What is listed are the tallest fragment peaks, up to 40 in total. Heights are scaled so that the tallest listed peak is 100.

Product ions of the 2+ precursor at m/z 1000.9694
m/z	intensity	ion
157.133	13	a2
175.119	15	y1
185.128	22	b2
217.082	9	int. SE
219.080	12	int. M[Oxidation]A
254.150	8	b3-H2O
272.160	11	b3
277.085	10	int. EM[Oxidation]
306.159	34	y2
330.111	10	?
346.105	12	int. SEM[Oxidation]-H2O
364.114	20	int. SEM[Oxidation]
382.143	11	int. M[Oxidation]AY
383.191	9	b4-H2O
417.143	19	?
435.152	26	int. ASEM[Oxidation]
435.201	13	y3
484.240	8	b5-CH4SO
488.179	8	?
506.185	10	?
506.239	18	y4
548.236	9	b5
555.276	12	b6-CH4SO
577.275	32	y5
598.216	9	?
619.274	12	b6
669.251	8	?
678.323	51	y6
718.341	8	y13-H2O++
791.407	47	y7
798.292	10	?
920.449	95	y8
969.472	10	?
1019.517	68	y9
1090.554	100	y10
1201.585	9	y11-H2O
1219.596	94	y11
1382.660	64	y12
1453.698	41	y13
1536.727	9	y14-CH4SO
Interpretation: IASEM[Oxidation]AYEAVELTAAEMR
How sure: 99%
Other possibilities: n/a
Mods: oxidation on M5 | Molecular formula: C84H137N21O31S2 | Mass error: +0.6 ppm | Intensity explained: 91% | Source protein: A-kinase anchor protein 4 (AKAP4, Q5JQC9) | Protein positions: 270-287 | Organism: Homo sapiens | Residues whose order the peaks leave open: I1-A2, E4-M5

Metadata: This sample is of Homo sapiens origin. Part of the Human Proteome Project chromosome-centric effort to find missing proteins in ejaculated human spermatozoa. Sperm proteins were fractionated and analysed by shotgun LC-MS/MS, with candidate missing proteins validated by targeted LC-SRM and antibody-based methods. The protein sample was treated with trypsin for digestion. These are HCD spectra.